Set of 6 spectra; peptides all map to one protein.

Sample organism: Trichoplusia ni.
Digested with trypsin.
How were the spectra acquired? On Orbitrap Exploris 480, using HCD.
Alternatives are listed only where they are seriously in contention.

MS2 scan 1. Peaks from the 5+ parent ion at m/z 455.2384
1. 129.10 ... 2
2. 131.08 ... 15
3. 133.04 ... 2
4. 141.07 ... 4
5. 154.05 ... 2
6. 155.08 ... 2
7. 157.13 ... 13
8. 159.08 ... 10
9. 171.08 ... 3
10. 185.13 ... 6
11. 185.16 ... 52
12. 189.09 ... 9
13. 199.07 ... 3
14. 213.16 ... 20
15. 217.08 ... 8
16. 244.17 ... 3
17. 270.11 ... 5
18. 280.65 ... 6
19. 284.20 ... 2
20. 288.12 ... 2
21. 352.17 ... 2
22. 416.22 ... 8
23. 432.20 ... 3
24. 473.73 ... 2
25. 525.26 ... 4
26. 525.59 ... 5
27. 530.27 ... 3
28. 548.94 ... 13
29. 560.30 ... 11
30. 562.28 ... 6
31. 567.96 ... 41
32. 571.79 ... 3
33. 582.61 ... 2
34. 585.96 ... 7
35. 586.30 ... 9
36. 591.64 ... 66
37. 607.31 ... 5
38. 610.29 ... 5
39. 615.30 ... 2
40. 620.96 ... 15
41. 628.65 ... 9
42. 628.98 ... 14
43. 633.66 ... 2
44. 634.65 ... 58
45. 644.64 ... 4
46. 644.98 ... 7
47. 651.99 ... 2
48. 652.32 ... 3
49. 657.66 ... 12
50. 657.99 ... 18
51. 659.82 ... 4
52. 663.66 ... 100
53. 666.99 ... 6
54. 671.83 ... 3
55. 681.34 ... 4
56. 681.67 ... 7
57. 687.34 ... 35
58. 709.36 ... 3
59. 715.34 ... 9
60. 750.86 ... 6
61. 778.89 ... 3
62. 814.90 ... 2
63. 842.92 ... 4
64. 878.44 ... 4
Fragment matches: y2 = 244.17 | y4 = 560.30 | y4 2+ = 280.65 | y6 2+ = 416.22 | y7 2+ = 473.73 | y8 2+ = 530.27 | y9 2+ = 610.29 | y10 2+ = 659.82 | y11 2+ = 709.36 | y14 3+ = 567.96 | y15 3+ = 591.64 | y16 3+ = 634.65 | y17 3+ = 663.66 | y18 3+ = 687.34 | b2 = 213.16 | b3 = 284.20 | y1-H2O = 129.10 | y12-NH3 2+ = 778.89 | y14-NH3 2+ = 842.92 | y15-NH3 2+ = 878.44 | a2 = 185.16 | AS-CO internal = 131.08 | AS-H2O internal = 141.07 | LA-CO internal = 157.13 | AS internal = 159.08 | LA internal = 185.13 | SE-CO internal = 189.09 | SE-H2O internal = 199.07 | SE internal = 217.08 | ASE-H2O internal = 270.11 | ASE internal = 288.12 | C(cam) immonium = 133.04
Possible sequences:
- VLASEAGARVVC(+57.02)LDRDC(+57.02)RPK	0.99

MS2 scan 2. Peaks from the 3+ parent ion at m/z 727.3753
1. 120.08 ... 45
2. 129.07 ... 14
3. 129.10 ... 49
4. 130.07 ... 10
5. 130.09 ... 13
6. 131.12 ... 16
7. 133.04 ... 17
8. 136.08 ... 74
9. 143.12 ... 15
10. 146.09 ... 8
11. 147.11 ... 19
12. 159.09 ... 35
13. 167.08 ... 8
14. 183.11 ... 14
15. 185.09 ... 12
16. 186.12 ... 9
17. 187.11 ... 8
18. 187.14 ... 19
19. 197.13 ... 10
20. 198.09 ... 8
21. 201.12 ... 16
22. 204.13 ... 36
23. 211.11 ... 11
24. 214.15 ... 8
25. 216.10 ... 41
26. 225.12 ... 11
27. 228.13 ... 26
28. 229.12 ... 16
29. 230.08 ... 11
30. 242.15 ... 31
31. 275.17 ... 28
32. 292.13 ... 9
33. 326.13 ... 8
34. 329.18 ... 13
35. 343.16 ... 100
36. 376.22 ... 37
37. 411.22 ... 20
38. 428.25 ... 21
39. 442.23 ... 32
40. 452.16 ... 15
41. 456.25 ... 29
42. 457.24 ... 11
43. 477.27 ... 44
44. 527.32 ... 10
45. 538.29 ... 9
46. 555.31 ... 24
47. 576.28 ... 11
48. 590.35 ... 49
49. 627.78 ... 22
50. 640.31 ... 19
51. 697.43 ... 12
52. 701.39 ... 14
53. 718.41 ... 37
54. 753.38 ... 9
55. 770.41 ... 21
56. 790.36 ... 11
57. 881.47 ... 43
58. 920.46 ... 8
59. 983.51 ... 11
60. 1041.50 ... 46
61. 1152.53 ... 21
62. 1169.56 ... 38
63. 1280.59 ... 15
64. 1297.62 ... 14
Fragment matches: y1 = 147.11 | y2 = 204.13 | y3 = 275.17 | y4 = 376.22 | y5 = 477.27 | y6 = 590.35 | y7 = 718.41 | y8 = 881.47 | y9 = 1041.50 | y10 = 1169.56 | y11 = 1297.62 | b2 = 228.13 | b3 = 343.16 | b4 = 456.25 | b5 = 555.31 | b7 = 770.41 | y1-H2O = 129.10 | y1-NH3 = 130.09 | y2-H2O = 186.12 | y2-NH3 = 187.11 | y7-NH3 = 701.39 | y10-NH3 = 1152.53 | y10-H2O 2+ = 576.28 | y11-NH3 = 1280.59 | y11-H2O 2+ = 640.31 | b2-NH3 = 211.11 | b3-NH3 = 326.13 | b5-NH3 = 538.29 | b7-NH3 = 753.38 | a4 = 428.25 | a5 = 527.32 | AG internal = 129.07 | SQ-H2O internal = 198.09 | DL-CO internal = 201.12 | QL-CO internal = 214.15 | SQ internal = 216.10 | DL internal = 229.12 | ND internal = 230.08 | QL internal = 242.15 | YQ internal = 292.13 | SQL internal = 329.18 | NDLV internal = 442.23 | QC(+57.02)Y internal = 452.16 | SQLQ internal = 457.24 | C(cam) immonium = 133.04 | Y immonium = 136.08
Possible sequences:
- LNDLVSQLQQC(+57.02)YQLTTAGK	0.99

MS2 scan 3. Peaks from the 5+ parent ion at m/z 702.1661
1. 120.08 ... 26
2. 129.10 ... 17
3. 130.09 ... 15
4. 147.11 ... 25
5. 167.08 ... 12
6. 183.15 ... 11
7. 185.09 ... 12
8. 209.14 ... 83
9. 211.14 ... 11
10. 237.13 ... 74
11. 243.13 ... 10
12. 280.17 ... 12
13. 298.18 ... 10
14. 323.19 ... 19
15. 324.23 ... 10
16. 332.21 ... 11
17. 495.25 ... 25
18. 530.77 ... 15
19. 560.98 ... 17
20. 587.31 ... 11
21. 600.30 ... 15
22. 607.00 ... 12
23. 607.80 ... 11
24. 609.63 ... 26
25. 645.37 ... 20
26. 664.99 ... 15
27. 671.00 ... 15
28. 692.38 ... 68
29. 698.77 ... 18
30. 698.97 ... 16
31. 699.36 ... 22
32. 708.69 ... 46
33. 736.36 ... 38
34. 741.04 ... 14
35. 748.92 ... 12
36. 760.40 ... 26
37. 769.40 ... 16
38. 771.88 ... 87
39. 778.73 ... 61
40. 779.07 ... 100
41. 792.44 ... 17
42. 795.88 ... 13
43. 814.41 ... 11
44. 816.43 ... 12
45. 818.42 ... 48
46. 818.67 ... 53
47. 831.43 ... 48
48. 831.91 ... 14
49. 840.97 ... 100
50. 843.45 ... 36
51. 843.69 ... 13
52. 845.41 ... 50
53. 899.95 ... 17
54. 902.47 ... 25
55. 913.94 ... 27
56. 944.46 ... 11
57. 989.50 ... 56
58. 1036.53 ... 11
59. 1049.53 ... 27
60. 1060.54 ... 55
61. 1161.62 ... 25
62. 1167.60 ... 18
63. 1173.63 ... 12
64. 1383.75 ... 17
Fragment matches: y1 = 147.11 | y5 = 645.37 | y5 2+ = 323.19 | y6 = 760.40 | y7 = 831.43 | y8 = 902.47 | y9 = 989.50 | y9 2+ = 495.25 | y10 = 1060.54 | y10 2+ = 530.77 | y11 = 1173.63 | y11 2+ = 587.31 | y13 = 1383.75 | y13 2+ = 692.38 | y14 2+ = 748.92 | y15 2+ = 792.44 | y16 2+ = 840.97 | y16 3+ = 560.98 | b2 = 237.13 | b11 2+ = 607.80 | b13 2+ = 736.36 | b14 2+ = 771.88 | b15 2+ = 845.41 | b16 2+ = 913.94 | b16 3+ = 609.63 | b18 3+ = 671.00 | b19 3+ = 708.69 | b20 3+ = 741.04 | b21 2+ = 1167.60 | b21 3+ = 778.73 | b22 3+ = 816.43 | y1-H2O = 129.10 | y1-NH3 = 130.09 | y7-NH3 = 814.41 | b3-H2O = 332.21 | a2 = 209.14 | parent-NH3 5+ = 698.77 | PS-H2O internal = 167.08 | LP-CO internal = 183.15 | PS internal = 185.09 | LP internal = 211.14 | LE internal = 243.13 | PSL-H2O internal = 280.17 | PSL internal = 298.18 | LPL internal = 324.23 | F immonium = 120.08 | parent-NH3 5+ 13C = 698.97 | b21 3+ 13C = 779.07
Possible sequences:
- HVLEGHDRGVNWAAFHPSLPLIASAADDRQVK	0.99

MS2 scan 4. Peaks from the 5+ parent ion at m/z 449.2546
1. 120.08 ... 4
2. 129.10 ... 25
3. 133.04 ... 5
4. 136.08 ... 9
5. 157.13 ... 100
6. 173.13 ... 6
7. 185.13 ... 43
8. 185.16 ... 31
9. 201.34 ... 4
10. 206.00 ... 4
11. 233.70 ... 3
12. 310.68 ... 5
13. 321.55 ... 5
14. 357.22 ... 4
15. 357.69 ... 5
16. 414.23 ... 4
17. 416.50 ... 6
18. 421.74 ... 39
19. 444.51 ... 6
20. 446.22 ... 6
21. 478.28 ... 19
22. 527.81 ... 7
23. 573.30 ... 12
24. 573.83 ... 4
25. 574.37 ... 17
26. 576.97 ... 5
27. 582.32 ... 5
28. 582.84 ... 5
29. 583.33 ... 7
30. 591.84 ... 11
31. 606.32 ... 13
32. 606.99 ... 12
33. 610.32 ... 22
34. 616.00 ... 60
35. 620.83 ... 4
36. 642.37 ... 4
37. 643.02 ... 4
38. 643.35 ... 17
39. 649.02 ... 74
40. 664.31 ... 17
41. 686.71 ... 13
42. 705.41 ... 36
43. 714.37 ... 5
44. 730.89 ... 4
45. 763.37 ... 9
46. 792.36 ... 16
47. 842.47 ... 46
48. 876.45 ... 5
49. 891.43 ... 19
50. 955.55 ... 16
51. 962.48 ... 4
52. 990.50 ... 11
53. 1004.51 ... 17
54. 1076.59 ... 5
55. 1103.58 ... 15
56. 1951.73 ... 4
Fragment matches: y5 = 574.37 | y6 = 705.41 | y7 = 842.47 | y7 2+ = 421.74 | y8 = 955.55 | y8 2+ = 478.28 | y9 2+ = 527.81 | y10 2+ = 591.84 | y12 2+ = 730.89 | y14 3+ = 582.32 | y15 3+ = 616.00 | y16 3+ = 649.02 | y17 3+ = 686.71 | b2 = 185.13 | y1-H2O = 129.10 | y10-H2O 2+ = 582.84 | y10-NH3 2+ = 583.33 | a2 = 157.13 | VTR internal = 357.22 | Y immonium = 136.08
Possible sequences:
- LALVTRQYDQVLHMVRTAK	0.99

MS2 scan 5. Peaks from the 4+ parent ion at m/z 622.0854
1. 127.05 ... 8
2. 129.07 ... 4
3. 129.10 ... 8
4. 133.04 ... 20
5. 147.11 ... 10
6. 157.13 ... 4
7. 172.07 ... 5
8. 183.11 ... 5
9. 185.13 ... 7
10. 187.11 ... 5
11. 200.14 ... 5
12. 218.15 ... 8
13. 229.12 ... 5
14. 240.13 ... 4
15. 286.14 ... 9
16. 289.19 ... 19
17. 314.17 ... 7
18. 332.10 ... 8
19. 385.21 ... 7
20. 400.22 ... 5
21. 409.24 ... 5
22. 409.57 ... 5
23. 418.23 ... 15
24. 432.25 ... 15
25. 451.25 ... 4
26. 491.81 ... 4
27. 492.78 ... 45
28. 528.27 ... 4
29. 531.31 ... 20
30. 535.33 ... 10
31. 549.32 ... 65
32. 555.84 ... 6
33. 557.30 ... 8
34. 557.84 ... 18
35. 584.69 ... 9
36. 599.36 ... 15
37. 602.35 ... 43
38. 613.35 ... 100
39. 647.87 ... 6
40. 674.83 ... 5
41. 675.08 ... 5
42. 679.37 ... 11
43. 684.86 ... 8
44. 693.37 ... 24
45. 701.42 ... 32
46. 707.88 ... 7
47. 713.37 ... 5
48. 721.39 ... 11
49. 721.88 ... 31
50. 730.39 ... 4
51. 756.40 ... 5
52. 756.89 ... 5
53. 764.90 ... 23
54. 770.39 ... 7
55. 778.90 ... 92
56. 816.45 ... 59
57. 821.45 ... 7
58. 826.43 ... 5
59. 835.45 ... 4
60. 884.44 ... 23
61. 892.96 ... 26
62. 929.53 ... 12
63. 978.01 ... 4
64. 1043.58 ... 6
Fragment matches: y1 = 147.11 | y2 = 218.15 | y3 = 289.19 | y4 = 418.23 | y5 = 531.31 | y6 = 602.35 | y7 = 701.42 | y8 = 816.45 | y9 = 929.53 | y10 = 1043.58 | b9 2+ = 492.78 | b10 2+ = 549.32 | b11 2+ = 613.35 | b11 3+ = 409.24 | b12 2+ = 693.37 | b13 2+ = 721.88 | b14 2+ = 778.90 | b15 2+ = 835.45 | b15 3+ = 557.30 | b16 2+ = 892.96 | b18 2+ = 978.01 | y1-H2O = 129.10 | y2-H2O = 200.14 | y4-H2O = 400.22 | b12-NH3 2+ = 684.86 | b13-NH3 2+ = 713.37 | b14-NH3 2+ = 770.39 | b15-H2O 2+ = 826.43 | b16-NH3 2+ = 884.44 | LA-CO internal = 157.13 | GN internal = 172.07 | LA internal = 185.13 | ID internal = 229.12 | DVA internal = 286.14 | ALE internal = 314.17 | C(+57.02)GN internal = 332.10 | ALEA internal = 385.21 | C(cam) immonium = 133.04 | b11 3+ 13C = 409.57
Possible sequences:
- DARTRLSLALQC(+57.02)GNIDVALEAAK	0.99

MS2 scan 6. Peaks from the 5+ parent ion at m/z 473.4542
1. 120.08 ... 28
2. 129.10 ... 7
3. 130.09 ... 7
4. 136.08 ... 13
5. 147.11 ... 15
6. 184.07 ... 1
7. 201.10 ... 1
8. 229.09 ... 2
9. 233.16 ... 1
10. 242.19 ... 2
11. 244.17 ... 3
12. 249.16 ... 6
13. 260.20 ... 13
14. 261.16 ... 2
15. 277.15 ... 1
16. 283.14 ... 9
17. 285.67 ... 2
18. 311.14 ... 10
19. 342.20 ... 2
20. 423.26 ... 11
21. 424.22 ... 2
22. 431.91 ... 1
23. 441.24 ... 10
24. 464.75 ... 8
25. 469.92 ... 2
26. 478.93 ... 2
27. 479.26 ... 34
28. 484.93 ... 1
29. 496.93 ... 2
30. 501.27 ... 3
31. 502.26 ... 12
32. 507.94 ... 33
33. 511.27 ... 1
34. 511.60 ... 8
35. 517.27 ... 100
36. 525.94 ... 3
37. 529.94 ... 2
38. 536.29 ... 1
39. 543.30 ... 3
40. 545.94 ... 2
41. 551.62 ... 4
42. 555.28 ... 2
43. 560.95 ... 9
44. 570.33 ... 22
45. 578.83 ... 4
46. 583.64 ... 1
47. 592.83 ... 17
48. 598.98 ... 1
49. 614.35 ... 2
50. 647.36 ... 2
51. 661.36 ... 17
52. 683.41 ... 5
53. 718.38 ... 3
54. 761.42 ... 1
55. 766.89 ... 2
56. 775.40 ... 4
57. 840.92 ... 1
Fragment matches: y1 = 147.11 | y2 = 260.20 | y3 = 423.26 | y4 = 570.33 | y4 2+ = 285.67 | y5 = 683.41 | y7 2+ = 464.75 | b5 2+ = 342.20 | b9 2+ = 543.30 | b10 2+ = 592.83 | b11 2+ = 661.36 | b11 3+ = 441.24 | b12 2+ = 718.38 | b12 3+ = 479.26 | b13 2+ = 775.40 | b13 3+ = 517.27 | b14 2+ = 840.92 | b14 3+ = 560.95 | y1-H2O = 129.10 | y1-NH3 = 130.09 | y2-H2O = 242.19 | y4-NH3 2+ = 277.15 | b13-NH3 2+ = 766.89 | NN-CO internal = 201.10 | NN internal = 229.09 | LF-CO internal = 233.16 | LF internal = 261.16 | FY-CO internal = 283.14 | FY internal = 311.14 | LFY internal = 424.22 | PAYAV internal = 502.26 | F immonium = 120.08 | Y immonium = 136.08
Possible sequences:
- LQRERPAYAVHNNMLFYIK	0.99

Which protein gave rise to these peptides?
Coatomer subunit alpha (LOC113495443, A0A7E5VNQ1).

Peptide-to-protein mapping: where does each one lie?
HVLEGHDRGVNWAAFHPSLPLIASAADDRQVK (206-237), LQRERPAYAVHNNMLFYIK (326-344), VLASEAGARVVCLDRDCRPK (581-600), LALVTRQYDQVLHMVRTAK (613-631), DARTRLSLALQCGNIDVALEAAK (656-678), LNDLVSQLQQCYQLTTAGK (1016-1034).

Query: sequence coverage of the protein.
Coverage = 132/1238 residues = 11%.